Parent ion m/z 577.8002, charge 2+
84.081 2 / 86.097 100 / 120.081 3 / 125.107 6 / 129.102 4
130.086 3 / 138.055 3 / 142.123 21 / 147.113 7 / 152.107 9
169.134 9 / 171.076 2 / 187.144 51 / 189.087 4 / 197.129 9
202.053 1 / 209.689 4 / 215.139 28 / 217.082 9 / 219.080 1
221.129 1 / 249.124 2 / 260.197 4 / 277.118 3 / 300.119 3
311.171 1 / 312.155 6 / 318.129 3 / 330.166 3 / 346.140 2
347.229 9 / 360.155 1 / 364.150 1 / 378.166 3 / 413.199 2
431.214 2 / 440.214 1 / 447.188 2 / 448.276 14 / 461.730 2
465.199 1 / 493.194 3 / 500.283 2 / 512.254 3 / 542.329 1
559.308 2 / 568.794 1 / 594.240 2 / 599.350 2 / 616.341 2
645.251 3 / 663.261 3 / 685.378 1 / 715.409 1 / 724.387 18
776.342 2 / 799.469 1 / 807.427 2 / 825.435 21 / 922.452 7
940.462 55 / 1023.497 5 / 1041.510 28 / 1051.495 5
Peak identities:
147.113 → y1
260.197 → y2
347.229 → y3
448.276 → y4
724.387 → y6
825.435 → y7
940.462 → y8
1041.510 → y9
215.139 → b2
330.166 → b3
431.214 → b4
129.102 → y1-H2O
130.086 → y1-NH3
559.308 → y5-H2O
807.427 → y7-H2O
922.452 → y8-H2O
461.730 → y8-H2O^2
1023.497 → y9-H2O
512.254 → y9-H2O^2
197.129 → b2-H2O
312.155 → b3-H2O
413.199 → b4-H2O
187.144 → a2
568.794 → precursor-H2O^2
171.076 → int(TS-H2O)
189.087 → int(TS)
217.082 → int(TD)
221.129 → int(TF-CO)
249.124 → int(TF)
277.118 → int(FE)
300.119 → int(TDT-H2O)
318.129 → int(TDT)
346.140 → int(DTF-H2O)
360.155 → int(TFE-H2O)
364.150 → int(DTF)
378.166 → int(TFE)
465.199 → int(TDTF)
493.194 → int(DTFE)
84.081 → immonium K-NH3
86.097 → immonium L/I
120.081 → immonium F
Candidates, best first:
  LTDTFETSLK (confidence 99%)
Error: -0.7 ppm | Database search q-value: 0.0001 | Taxon: Synechocystis sp. | Measured neutral mass: 1153.586 Da

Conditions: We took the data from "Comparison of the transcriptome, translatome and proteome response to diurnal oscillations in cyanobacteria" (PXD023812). The sample originates from Synechocystis sp. PCC 6803 substr. GT-I. Sample conditions: strain: PCC 6803 substrain GT-I; material: cells; medium: BG-11; setting: turbidostat photobioreactor, artificial day-night light regime, 7% CO2. The protease used was trypsin. Peptides were fragmented with HCD and the spectra were recorded on Q Exactive HF.